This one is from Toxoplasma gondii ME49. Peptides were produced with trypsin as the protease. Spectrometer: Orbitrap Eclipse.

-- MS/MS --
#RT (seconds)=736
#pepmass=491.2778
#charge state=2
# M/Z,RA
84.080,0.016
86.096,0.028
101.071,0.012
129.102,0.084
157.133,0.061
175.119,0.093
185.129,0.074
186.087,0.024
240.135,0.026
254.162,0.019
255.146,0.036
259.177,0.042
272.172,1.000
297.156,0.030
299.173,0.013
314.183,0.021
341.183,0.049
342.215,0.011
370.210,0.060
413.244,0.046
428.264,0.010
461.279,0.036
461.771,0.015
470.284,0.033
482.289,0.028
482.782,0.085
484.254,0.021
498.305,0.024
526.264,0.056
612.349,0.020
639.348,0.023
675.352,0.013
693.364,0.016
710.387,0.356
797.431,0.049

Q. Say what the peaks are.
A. 84.080 is immonium K-NH3 | 86.096 is immonium L/I | 101.071 is immonium Q | 157.133 is a2 | 175.119 is y1 | 185.129 is b2 | 186.087 is int(GQ) | 254.162 is y2-H2O | 255.146 is y2-NH3 | 272.172 is y2 | 299.173 is int(LGQ) | 314.183 is int(GQK) | 341.183 is int(KPD) | 342.215 is a4 | 370.210 is b4 | 484.254 is y4 | 498.305 is b5 | 612.349 is y5 | 693.364 is b7-NH3 | 710.387 is b7 | 797.431 is y7

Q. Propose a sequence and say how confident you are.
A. ALGQKPDPR
ID confidence: near certain, 99%
Lower-ranked matches: none

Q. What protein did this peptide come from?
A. Uncharacterized protein (TGME49_230850, A0A125YFA7), residues 165 to 173.

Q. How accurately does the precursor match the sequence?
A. Expected m/z 491.2774; deviation +0.7 ppm.